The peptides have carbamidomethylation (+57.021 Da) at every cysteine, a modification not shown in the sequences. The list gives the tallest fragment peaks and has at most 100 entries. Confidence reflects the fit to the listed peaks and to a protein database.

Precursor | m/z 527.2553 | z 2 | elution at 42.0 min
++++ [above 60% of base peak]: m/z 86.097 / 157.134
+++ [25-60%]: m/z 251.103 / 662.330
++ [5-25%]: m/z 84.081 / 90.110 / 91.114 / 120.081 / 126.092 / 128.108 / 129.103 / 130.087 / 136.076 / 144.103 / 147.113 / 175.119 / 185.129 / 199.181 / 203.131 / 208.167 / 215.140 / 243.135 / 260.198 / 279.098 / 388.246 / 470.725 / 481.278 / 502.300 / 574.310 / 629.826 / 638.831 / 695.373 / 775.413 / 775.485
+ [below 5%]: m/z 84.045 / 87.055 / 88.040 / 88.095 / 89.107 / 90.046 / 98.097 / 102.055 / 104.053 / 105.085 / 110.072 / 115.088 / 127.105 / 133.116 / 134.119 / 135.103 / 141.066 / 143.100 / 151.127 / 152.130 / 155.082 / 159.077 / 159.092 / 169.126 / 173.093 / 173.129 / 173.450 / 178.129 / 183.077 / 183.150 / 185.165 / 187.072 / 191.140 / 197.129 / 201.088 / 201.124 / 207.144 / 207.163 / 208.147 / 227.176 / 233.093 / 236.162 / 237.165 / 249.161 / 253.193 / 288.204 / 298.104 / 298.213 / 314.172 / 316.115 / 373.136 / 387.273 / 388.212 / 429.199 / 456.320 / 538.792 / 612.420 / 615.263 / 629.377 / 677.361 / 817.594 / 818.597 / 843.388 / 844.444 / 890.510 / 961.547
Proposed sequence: DYICDVIR [0.99]
Mods: only the fixed ones
Elemental formula: C45H72N12O15S
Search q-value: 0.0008
Precursor neutral mass: 1052.496 Da
Stretches of unproven order: D1-Y2
Fragment ions: 86.097 Imm-L/I; 88.040 a1; 136.076 Imm-Y; 175.119 y1; 251.103 a2; 279.098 b2; 288.204 y2; 387.273 y3; 388.212 y6++; 502.300 y4; 662.330 y5; 775.413 y6

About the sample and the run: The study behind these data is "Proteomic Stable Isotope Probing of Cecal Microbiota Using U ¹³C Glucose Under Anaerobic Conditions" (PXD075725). The sample: organism: mouse cecal microbiota; treatment: 100% U-13C glucose labelling; medium: deoxygenated M9 medium with 0.3 g/L sodium thioglycolate; setting: anaerobic incubation. The digesting enzyme was trypsin. Instrument and fragmentation method: Orbitrap Fusion Lumos, HCD.